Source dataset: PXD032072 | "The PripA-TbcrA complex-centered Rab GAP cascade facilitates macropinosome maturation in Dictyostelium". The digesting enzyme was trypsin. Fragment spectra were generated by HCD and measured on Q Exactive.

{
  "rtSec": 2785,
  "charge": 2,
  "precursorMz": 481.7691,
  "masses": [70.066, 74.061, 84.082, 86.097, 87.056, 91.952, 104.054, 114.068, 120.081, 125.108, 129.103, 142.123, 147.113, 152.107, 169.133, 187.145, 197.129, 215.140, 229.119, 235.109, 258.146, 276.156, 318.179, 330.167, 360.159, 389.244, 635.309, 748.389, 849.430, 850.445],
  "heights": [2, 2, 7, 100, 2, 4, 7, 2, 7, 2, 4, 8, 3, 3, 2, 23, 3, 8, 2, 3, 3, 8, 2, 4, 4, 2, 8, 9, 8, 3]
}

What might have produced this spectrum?
LTLDMLEK
Posterior probability: 99%
Other candidates: none close

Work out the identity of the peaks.
147.113 [y1], 276.156 [y2], 389.244 [y3], 635.309 [y5], 748.389 [y6], 849.430 [y7], 215.140 [b2], 129.103 [y1-H2O], 258.146 [y2-H2O], 197.129 [b2-H2O], 187.145 [a2], 229.119 [int. LD], 330.167 [int. TLD], 360.159 [int. LDM], 74.061 [Imm-T], 84.082 [Imm-K-NH3], 86.097 [Imm-L/I], 104.054 [Imm-M]

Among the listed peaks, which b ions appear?
b2.